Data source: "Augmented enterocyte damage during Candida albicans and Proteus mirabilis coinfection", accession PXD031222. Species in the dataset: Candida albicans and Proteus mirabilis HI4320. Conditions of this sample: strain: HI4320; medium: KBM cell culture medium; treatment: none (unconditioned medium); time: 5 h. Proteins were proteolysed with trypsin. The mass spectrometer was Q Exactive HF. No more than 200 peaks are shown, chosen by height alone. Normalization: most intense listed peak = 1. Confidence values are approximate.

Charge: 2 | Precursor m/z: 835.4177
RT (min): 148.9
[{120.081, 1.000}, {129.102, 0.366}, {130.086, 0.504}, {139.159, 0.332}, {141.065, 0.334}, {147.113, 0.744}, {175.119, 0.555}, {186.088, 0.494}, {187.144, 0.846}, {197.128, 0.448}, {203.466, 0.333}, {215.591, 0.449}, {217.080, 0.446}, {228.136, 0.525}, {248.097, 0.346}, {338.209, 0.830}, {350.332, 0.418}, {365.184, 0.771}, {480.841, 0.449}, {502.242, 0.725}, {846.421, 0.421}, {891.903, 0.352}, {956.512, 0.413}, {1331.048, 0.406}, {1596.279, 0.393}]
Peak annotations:
- 147.113: y1
- 365.184: y3
- 502.242: y4
- 956.512: y8
- 338.209: b3
- 129.102: y1-H2O
- 130.086: y1-NH3
- 197.128: a2
Peptide call: [Gln->pyro-Glu]-QILM[Oxidation]DNLDILHSMK (90%)
Mods: cyclisation to pyroglutamate on the N-terminus and oxidation on M4
Chemical formula: C72H120N18O23S2
Theoretical neutral mass: 1668.8215 Da
Precursor error: -0.4 ppm
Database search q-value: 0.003
Taxon: Proteus mirabilis
Measured neutral mass: 1668.821 Da
Order not shown by the fragments: Q1-L3, M4-N6, L7-L10, S12-M13